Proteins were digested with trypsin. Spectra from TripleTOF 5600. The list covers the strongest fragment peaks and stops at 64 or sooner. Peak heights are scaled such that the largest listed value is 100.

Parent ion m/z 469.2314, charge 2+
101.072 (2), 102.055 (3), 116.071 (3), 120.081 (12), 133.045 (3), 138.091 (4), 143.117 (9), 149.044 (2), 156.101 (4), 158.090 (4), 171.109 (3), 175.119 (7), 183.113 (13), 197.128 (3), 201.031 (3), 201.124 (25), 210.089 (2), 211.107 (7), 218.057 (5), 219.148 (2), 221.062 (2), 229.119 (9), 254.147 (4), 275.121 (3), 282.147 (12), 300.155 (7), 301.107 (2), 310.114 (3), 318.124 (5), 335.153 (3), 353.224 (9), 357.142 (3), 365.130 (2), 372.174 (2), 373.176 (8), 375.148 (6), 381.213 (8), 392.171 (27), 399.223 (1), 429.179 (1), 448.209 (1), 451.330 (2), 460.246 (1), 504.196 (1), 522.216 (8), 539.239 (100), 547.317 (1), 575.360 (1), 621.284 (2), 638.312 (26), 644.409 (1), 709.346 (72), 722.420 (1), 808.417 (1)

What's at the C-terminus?
Residue: arginine (R).

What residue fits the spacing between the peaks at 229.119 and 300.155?
The peaks are 71.036 apart, matching alanine (A) with residue mass 71.037.

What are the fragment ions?
102.06 a1, 120.08 F immonium, 133.05 C(cam) immonium, 158.09 y1-NH3, 175.12 y1, 201.12 a2, 211.11 b2-H2O, 229.12 b2, 282.15 b3-H2O, 300.16 b3, 318.12 y2-NH3, 335.15 y2, 365.13 internal FGC[Carbamidomethyl], 375.15 y3-NH3, 381.21 b4-H2O, 392.17 y3, 399.22 b4, 522.22 y4-NH3, 539.24 y4, 621.28 y5-NH3, 638.31 y5, 709.35 y6, 808.42 y7

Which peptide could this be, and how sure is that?
EVAVFGC[Carbamidomethyl]R (confidence 0.99)

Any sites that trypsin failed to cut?
No missed cleavages.

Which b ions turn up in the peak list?
b2, b3 and b4.

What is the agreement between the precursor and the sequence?
By calculation the m/z is 469.2316, which means an error of -0.5 ppm.